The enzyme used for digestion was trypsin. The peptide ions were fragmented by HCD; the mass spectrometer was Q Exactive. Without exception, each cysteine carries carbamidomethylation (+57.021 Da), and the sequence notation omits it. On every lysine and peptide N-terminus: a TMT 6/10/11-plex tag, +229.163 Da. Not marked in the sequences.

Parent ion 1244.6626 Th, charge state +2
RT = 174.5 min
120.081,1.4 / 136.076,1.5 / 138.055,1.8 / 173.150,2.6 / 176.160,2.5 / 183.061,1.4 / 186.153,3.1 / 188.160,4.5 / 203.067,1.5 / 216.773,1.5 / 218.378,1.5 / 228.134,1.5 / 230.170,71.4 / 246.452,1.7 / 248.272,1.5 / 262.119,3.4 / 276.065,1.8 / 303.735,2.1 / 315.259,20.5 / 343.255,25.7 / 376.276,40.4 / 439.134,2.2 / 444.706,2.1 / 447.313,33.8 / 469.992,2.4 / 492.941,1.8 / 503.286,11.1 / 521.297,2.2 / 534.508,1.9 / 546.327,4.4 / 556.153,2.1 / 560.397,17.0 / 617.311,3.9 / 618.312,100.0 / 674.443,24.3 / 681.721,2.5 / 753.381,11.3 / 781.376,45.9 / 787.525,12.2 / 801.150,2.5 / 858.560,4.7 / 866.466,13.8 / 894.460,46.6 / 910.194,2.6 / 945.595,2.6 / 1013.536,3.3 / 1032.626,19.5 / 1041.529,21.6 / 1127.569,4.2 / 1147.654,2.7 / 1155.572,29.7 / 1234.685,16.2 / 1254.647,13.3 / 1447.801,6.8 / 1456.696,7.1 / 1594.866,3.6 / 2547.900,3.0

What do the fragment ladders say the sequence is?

Neutral mass 2487.311 Da (precursor m/z 1244.6626, 2+).

y series, C-terminal end first, starting from the mass of water plus a proton (19.018):
y1 376.276: +357.258 = K(+229.16)
y2 447.313: +71.037 = A
y3 560.397: +113.084 = L/I
y4 674.443: +114.046 = N
y5 787.525: +113.082 = L/I
y6 858.560: +71.035 = A
y7 945.595: +87.035 = S
y8 1032.626: +87.031 = S
y9 1147.654: +115.028 = D
y10 1234.685: +87.031 = S
y12 1447.801: +213.116 = perhaps G + R, or N + V (order unknown)
y13 1594.866: +147.065 = F
MH+ minus the last y ion: 893.45 = a gap that this step does not resolve

For the b series, read from the N-terminus and start from a proton (1.007):
b1 343.255: +342.248 = L/I with the terminal +229.16
b2 503.286: +160.031 = C(+57.02)
b3 618.312: +115.026 = D
b4 781.376: +163.064 = Y
b5 894.460: +113.084 = L/I
b6 1041.529: +147.069 = F
b7 1155.572: +114.043 = N
b8 1254.647: +99.075 = V
b10 1456.696: +202.049 = perhaps D + S (order unknown)

With a calculated mass of 2487.309 Da, ICDYLFNVSDSSALNLAK is the matched peptide. These steps cannot tell L from I.

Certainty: 0.99
Annotation: 618.312 (b3), 230.170 (whole tag), 894.460 (b5), 781.376 (b4), 376.276 (y1), 447.313 (y2), 1155.572 (b7), 343.255 (b1), 674.443 (y4), 1041.529 (b6), 315.259 (a1), 1032.626 (y8), 560.397 (y3), 1234.685 (y10), 866.466 (a5), 1254.647 (b8), 787.525 (y5), 753.381 (a4), 503.286 (b2), 1456.696 (b10), 1447.801 (y12), 858.560 (y6), 1594.866 (y13), 262.119 (int. FN), 1013.536 (a6), 1147.654 (y9), 945.595 (y7), 276.065 (int. CD), 136.076 (imm. Y), 203.067 (int. SD), 228.134 (int. LN), 120.081 (imm. F)